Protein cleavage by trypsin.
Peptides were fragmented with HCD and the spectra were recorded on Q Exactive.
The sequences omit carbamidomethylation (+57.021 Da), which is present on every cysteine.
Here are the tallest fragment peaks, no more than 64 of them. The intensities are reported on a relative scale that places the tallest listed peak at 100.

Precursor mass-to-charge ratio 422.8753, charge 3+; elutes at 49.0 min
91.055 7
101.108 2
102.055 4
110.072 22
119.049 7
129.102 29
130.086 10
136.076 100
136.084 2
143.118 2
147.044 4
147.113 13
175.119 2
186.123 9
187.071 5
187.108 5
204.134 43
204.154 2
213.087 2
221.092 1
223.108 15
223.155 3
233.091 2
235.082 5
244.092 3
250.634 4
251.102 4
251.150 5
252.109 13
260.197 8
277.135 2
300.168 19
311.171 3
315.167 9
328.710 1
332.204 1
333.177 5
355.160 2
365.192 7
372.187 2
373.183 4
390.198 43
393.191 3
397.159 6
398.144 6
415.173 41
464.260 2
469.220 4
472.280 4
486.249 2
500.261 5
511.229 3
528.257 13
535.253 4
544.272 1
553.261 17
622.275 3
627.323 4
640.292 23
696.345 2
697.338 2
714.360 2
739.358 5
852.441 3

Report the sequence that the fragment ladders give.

Precursor m/z 422.8753, charge 3+, neutral mass 1265.604 Da.

y ladder from the C-terminus, baseline water + proton = 19.018:
y1 147.113: +128.095 = K
y2 204.134: +57.021 = G
y3 333.177: +129.043 = E
y4 390.198: +57.021 = G
y5 553.261: +163.063 = Y
y6 640.292: +87.031 = S
y7 739.358: +99.066 = V
y8 852.441: +113.083 = L/I
Step from the last y ion to MH+: 414.17 = residues left unassigned

b ions read from the N-terminal end; the starting point is a proton (1.007):
b? 415.173: +414.166 = residues left unassigned
b? 528.257: +113.084 = L/I
b? 627.323: +99.066 = V
b? 714.360: +87.037 = S

Partial sequence: {414.166}LVSYGEGK. Read L as L or I.

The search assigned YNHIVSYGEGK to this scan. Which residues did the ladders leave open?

414.166 Da is YNH, whose residues add up to 414.165.
Its calculated mass is 1265.604 Da, and the precursor gives 1265.604.

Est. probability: 99%
Peak labels:
| m/z | ion |
|---|---|
| 101.108 | K immonium |
| 102.055 | E immonium |
| 110.072 | H immonium |
| 129.102 | y1-H2O |
| 130.086 | y1-NH3 |
| 136.076 | Y immonium |
| 147.113 | y1 |
| 186.123 | y2-H2O |
| 187.071 | GE internal |
| 187.108 | y2-NH3 |
| 204.134 | y2 |
| 221.092 | YG internal |
| 223.108 | SY-CO internal |
| 223.155 | HI-CO internal |
| 233.091 | SY-H2O internal |
| 244.092 | GEG internal |
| 251.102 | SY internal |
| 251.150 | HI internal |
| 252.109 | NH internal |
| 277.135 | y5^2 |
| 315.167 | y3-H2O |
| 333.177 | y3 |
| 365.192 | NHI internal |
| 372.187 | y4-H2O |
| 390.198 | y4 |
| 397.159 | b3-H2O |
| 398.144 | b3-NH3 |
| 415.173 | b3 |
| 464.260 | NHIV internal |
| 486.249 | y9-H2O^2 |
| 500.261 | a4 |
| 511.229 | b4-NH3 |
| 528.257 | b4 |
| 535.253 | y5-H2O |
| 553.261 | y5 |
| 627.323 | b5 |
| 640.292 | y6 |
| 696.345 | b6-H2O |
| 714.360 | b6 |
| 739.358 | y7 |
| 852.441 | y8 |